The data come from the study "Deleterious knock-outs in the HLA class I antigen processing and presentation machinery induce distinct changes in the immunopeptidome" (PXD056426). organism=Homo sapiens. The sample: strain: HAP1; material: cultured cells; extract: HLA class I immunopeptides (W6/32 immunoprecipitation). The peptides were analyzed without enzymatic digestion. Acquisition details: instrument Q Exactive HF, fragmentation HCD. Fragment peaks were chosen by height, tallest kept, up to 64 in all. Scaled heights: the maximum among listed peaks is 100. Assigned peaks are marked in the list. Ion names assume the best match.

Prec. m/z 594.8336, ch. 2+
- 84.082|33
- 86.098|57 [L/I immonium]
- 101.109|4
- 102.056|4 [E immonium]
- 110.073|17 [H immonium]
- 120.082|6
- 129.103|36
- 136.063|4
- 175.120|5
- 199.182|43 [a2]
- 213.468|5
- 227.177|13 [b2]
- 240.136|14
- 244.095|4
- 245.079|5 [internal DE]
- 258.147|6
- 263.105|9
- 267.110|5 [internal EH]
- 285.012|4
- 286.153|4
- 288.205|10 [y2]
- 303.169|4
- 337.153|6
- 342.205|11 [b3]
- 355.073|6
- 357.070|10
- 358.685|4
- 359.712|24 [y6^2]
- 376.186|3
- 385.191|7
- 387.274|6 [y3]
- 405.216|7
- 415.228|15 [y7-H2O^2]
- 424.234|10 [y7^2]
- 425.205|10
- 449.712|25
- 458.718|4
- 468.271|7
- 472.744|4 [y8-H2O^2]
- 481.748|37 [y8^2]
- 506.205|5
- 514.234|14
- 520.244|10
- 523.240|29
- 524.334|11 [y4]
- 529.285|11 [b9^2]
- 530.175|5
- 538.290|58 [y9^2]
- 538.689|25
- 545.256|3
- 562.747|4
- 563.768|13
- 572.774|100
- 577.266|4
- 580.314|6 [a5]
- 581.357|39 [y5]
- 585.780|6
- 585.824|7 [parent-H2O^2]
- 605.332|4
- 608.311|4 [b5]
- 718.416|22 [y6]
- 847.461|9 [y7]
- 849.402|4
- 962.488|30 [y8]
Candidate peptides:
1) LLDEHGHVRI (high)
Precursor mass error: +9.7 ppm; Matched intensity: 50%; Observed mass: 1187.653 Da; Residues whose order the peaks leave open: none